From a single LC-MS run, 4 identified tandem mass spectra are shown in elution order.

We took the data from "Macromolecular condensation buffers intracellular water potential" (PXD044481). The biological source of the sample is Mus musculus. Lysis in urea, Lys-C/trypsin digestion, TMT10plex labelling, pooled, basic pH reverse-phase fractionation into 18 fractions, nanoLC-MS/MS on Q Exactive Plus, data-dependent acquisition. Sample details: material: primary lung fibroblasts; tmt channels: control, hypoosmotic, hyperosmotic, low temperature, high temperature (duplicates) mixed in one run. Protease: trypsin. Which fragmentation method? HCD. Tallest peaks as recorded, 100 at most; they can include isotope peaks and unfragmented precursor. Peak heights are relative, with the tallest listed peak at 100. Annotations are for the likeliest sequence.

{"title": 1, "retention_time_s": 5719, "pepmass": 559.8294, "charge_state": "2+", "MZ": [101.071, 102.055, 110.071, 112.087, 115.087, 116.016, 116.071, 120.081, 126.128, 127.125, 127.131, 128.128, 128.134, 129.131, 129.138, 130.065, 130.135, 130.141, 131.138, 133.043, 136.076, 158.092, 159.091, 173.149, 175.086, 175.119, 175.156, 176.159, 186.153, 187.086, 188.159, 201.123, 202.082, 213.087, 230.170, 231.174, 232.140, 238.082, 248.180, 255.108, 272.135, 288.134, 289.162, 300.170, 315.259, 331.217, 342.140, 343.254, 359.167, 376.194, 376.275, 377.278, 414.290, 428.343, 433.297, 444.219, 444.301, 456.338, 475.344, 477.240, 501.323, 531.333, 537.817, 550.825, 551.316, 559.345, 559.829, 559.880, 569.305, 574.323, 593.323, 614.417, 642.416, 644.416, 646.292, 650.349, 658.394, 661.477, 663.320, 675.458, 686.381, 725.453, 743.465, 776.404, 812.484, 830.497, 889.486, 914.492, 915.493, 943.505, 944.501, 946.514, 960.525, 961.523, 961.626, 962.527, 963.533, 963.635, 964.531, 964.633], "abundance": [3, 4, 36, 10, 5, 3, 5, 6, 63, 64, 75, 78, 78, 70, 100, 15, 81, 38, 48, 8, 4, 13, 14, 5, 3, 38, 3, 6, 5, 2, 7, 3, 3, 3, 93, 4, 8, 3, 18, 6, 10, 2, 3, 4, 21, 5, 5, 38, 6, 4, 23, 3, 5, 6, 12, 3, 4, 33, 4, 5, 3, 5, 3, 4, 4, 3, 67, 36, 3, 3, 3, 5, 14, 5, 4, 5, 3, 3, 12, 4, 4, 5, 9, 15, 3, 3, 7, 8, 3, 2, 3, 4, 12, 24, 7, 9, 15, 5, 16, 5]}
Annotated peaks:
imm(R-NH3): 112.087
reporter ion: 126.128
reporter ion: 127.125
reporter ion: 127.131
reporter ion: 128.128
reporter ion: 128.134
reporter ion: 129.131
reporter ion: 129.138
reporter ion: 130.135
reporter ion: 130.141
reporter ion: 131.138
y1-NH3: 158.092
imm(W): 159.091
y1: 175.119
whole tag: 230.170
whole tag iso1: 231.174
y2-NH3: 272.135
y2: 289.162
a1: 315.259
b1: 343.254
y3-NH3: 359.167
y3: 376.194
a2: 428.343
b2: 456.338
y4: 477.240
prec-H2O(2+): 550.825
prec-NH3(2+): 551.316
prec(2+): 559.829
a3: 614.417
b3: 642.416
y5-NH3: 646.292
y5: 663.320
b4-H2O: 725.453
b4: 743.465
y6: 776.404
b5-H2O: 812.484
b5: 830.497
First choice: [+229.1629]-LIWTSNR
Assignment confidence: 0.99
Modified residues: a TMT 6/10/11-plex tag on the N-terminus | Mass error: -0.4 ppm | Cleavages seen: 6 of 6

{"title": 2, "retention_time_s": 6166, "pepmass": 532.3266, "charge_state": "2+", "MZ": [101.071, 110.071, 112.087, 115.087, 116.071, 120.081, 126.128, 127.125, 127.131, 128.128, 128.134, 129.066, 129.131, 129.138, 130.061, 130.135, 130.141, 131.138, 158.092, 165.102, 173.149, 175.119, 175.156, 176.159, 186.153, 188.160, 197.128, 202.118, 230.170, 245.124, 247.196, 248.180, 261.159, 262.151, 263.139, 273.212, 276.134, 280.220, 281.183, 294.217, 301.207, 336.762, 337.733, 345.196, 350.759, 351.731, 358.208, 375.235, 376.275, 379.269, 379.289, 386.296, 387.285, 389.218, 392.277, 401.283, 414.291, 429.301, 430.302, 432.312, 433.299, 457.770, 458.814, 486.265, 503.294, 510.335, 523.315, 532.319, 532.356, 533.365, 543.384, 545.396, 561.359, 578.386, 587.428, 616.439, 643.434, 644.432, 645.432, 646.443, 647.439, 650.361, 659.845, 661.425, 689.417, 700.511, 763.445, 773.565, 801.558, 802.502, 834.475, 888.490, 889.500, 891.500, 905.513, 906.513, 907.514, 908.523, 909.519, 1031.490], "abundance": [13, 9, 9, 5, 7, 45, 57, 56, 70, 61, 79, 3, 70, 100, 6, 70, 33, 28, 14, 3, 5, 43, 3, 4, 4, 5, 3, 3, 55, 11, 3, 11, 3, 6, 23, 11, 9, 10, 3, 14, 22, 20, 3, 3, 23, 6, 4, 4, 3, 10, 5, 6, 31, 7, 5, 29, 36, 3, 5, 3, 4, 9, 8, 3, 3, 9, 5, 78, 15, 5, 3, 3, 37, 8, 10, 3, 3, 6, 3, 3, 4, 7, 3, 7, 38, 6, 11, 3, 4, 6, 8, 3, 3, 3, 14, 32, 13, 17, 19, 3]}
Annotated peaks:
imm(Q): 101.071
imm(R-NH3): 112.087
imm(F): 120.081
reporter ion: 126.128
reporter ion: 127.125
reporter ion: 127.131
reporter ion: 128.128
reporter ion: 128.134
reporter ion: 129.131
reporter ion: 129.138
reporter ion: 130.135
reporter ion: 130.141
reporter ion: 131.138
y1-NH3: 158.092
y1: 175.119
whole tag: 230.170
y2-NH3: 245.124
y2: 262.151
a1: 273.212
b1: 301.207
y3-NH3: 358.208
y3: 375.235
a2: 386.296
int LFQ: 389.218
b2: 414.291
y4-NH3: 486.265
y4: 503.294
b3: 561.359
y5: 650.361
a4: 661.425
b4: 689.417
y6: 763.445
b5: 802.502
First choice: [+229.1629]-ALFQLSR
Assignment confidence: 0.99
Modified residues: a TMT 6/10/11-plex tag on the N-terminus | Mass error: -0.2 ppm | Cleavages seen: 6 of 6

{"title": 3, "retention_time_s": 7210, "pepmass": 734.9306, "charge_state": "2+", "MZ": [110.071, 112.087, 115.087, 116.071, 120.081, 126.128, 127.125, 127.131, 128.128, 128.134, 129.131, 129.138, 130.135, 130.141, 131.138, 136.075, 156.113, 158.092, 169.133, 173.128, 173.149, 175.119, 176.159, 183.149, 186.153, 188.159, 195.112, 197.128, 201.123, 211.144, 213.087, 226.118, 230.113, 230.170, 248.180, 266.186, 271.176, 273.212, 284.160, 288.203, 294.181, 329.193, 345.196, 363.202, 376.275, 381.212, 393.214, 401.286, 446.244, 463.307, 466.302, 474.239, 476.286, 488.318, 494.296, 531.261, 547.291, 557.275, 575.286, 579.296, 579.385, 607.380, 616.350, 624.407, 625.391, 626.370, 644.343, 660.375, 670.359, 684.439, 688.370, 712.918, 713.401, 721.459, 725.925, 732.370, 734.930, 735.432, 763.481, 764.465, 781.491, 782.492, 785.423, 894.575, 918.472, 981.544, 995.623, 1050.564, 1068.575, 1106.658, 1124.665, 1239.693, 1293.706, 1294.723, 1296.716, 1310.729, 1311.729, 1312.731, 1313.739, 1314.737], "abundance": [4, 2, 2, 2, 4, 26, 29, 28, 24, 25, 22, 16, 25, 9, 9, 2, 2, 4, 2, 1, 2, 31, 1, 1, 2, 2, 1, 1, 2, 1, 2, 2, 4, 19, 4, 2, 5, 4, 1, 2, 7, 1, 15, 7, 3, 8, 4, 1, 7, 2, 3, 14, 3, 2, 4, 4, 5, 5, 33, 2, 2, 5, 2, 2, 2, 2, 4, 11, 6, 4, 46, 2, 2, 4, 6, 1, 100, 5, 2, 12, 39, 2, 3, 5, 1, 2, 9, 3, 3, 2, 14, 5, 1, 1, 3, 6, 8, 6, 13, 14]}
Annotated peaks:
imm(R-NH3): 112.087
reporter ion: 126.128
reporter ion: 127.125
reporter ion: 127.131
reporter ion: 128.128
reporter ion: 128.134
reporter ion: 129.131
reporter ion: 129.138
reporter ion: 130.135
reporter ion: 130.141
reporter ion: 131.138
y1-NH3: 158.092
int PV-CO: 169.133
int SL-CO: 173.128
y1: 175.119
int IP-CO: 183.149
int PP: 195.112
int PV: 197.128
int SL: 201.123
int IP: 211.144
whole tag: 230.170
y2-NH3: 271.176
int PVS: 284.160
y2: 288.203
int PPV: 294.181
b1: 345.196
int PPVS: 381.212
y3: 401.286
a2: 446.244
b2: 474.239
y4: 488.318
int PPVSL: 494.296
a3: 547.291
b3-H2O: 557.275
b3: 575.286
int PPVSLL: 607.380
a4: 660.375
b4-H2O: 670.359
y6: 684.439
b4: 688.370
prec-H2O(2+): 725.925
prec(2+): 734.930
prec(2+) iso1: 735.432
y7-H2O: 763.481
y7-NH3: 764.465
y7: 781.491
y7 iso1: 782.492
b5: 785.423
y8: 894.575
b7: 981.544
y9: 995.623
b8-H2O: 1050.564
b8: 1068.575
y10-H2O: 1106.658
y10: 1124.665
First choice: [+229.1629]-DETIPPVSLLR
Assignment confidence: 0.99
Modified residues: a TMT 6/10/11-plex tag on the N-terminus | Mass error: -2.3 ppm | Cleavages seen: 9 of 10

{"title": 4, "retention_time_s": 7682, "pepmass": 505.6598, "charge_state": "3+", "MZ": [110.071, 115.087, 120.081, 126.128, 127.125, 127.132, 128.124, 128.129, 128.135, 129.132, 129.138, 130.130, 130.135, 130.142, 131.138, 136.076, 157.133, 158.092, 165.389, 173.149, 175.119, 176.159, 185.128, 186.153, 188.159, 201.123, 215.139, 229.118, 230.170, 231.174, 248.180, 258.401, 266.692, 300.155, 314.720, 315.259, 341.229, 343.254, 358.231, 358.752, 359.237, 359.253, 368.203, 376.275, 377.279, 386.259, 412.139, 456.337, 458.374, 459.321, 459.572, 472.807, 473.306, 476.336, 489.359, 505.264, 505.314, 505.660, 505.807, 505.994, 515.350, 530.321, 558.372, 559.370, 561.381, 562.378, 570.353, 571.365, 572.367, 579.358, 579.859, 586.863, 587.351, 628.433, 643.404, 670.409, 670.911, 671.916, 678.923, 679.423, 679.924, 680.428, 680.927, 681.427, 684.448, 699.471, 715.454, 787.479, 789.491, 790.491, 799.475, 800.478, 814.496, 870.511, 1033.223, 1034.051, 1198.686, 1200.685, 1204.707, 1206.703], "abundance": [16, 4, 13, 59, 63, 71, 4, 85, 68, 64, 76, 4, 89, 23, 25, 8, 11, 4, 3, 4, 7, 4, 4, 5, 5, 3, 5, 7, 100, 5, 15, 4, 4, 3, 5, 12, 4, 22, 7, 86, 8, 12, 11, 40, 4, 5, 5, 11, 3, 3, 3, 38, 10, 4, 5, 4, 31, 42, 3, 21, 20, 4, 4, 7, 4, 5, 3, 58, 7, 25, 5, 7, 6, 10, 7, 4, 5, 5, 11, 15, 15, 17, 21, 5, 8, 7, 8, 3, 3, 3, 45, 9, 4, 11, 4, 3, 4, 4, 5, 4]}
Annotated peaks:
reporter ion: 126.128
reporter ion: 127.125
reporter ion: 127.132
reporter ion: 128.124
reporter ion: 128.129
reporter ion: 128.135
reporter ion: 129.132
reporter ion: 129.138
reporter ion: 130.130
reporter ion: 130.135
reporter ion: 130.142
reporter ion: 131.138
int AL-CO: 157.133
int AL: 185.128
int LD-CO: 201.123
int LD: 229.118
whole tag: 230.170
whole tag iso1: 231.174
y2(2+): 266.692
int LDA: 300.155
y3-NH3(2+): 314.720
a1: 315.259
int ALR: 341.229
b1: 343.254
y4(2+): 358.752
y4(2+) iso1: 359.253
y1: 376.275
y1 iso1: 377.279
b2: 456.337
y6(2+): 472.807
y6(2+) iso1: 473.306
prec(3+): 505.660
prec(3+) iso1: 505.994
y2-NH3: 515.350
y7(2+): 530.321
b8(2+): 570.353
b3: 571.365
b3 iso1: 572.367
y8(2+): 586.863
y3-NH3: 628.433
b4: 684.448
y4-NH3: 699.471
b5: 799.475
b5 iso1: 800.478
y5-NH3: 814.496
b6: 870.511
First choice: [+229.1629]-LLDLDALRK[+229.1629]
Assignment confidence: 0.99
Modified residues: a TMT 6/10/11-plex tag on the N-terminus and a TMT 6/10/11-plex tag on K9 | Mass error: -1.4 ppm | Cleavages seen: 8 of 8